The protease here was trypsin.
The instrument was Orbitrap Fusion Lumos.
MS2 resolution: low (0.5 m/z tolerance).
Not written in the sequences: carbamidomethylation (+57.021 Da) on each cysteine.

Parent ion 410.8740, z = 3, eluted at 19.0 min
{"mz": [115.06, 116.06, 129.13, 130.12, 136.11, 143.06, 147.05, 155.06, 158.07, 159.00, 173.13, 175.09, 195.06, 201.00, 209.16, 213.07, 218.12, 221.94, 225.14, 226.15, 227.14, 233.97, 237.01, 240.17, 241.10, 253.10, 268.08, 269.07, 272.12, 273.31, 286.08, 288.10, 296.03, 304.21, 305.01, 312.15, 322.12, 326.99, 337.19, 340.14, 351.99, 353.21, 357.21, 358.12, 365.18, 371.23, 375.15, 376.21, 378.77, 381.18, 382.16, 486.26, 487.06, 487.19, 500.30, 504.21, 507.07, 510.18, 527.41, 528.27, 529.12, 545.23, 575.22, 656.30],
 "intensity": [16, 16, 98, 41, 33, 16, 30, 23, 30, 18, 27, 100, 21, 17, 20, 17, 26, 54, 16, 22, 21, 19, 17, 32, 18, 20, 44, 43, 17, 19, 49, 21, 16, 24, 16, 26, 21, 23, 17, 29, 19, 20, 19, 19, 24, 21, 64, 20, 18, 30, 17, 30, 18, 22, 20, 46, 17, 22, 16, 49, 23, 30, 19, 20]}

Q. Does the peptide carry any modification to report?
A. No reportable modification.

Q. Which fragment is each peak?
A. 175.09 y1 +R; 304.21 y2 +E; 375.15 y3 +A; 504.21 y4 +E; 575.22 y5 +A; 288.10 y5^2; 286.08 b2 +ER; 528.27 b4 +LE; 656.30 b5 +Q; 158.07 y1-NH3; 357.21 y3-H2O; 358.12 y3-NH3; 268.08 b2-H2O; 381.18 b3-H2O; 371.23 a3; 500.30 a4; 376.21 y3 M+1; 529.12 b4 M+1

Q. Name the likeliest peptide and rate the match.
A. ERLEQAEAER
Confidence in the match: 99%
Next best: nothing close

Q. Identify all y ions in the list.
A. y1, y2, y3, y4 and y5.

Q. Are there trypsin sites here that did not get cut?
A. 1, on the C-terminal side of R2.

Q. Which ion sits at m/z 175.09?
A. The ion y1 accounts for m/z 175.09: the last residue (R), charge 1+.